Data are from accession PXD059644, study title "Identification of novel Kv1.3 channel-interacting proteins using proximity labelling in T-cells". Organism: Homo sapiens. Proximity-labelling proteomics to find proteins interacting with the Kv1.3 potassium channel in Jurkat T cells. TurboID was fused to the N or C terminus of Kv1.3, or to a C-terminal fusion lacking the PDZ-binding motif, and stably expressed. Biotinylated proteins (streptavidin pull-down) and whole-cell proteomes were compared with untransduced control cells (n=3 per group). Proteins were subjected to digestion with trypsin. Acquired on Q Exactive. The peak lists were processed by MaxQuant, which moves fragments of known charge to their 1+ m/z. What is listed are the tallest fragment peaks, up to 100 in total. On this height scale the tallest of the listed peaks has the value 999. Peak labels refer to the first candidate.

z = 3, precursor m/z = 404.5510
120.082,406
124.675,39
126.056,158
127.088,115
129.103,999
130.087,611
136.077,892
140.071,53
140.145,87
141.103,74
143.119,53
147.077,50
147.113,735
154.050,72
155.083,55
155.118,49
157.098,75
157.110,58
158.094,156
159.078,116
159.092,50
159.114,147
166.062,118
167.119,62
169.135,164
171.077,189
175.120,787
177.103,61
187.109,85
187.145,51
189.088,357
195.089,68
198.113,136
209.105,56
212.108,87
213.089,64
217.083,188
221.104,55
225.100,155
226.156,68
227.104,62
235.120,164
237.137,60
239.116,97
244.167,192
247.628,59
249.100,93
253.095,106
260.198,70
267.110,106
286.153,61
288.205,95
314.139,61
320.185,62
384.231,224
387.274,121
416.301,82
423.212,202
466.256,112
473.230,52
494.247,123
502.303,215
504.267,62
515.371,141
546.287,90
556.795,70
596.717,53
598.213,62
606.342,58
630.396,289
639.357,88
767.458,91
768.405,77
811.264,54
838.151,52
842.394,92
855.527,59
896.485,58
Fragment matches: y1 +K = 147.11; y3 +LR = 416.30; y4 +V = 515.37; y5 +D = 630.40; y6 +H = 767.46; y6 2+ = 384.23; y9 2+ +SEE = 556.80; b2 +VS = 187.11; y1-H2O = 129.10; y1-NH3 = 130.09; y8-H2O 2+ = 504.27; a2 = 159.11
Ranked matches:
- VSEEHDVLRK | 99%
PTMs: none | Molecular formula: C51H86N16O18 | Monoisotopic mass: 1210.6306 Da | Mass error: +0.5 ppm | Intensity explained: 30% | Backbone bonds with an ion: 7 of 9 | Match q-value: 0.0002 | From protein: Hematopoietic lineage cell-specific protein (HCLS1, P14317) | Protein positions: 61-70 | Protein's organism: Homo sapiens | Measured neutral mass: 1210.631 Da | Order taken from the database: L8-R9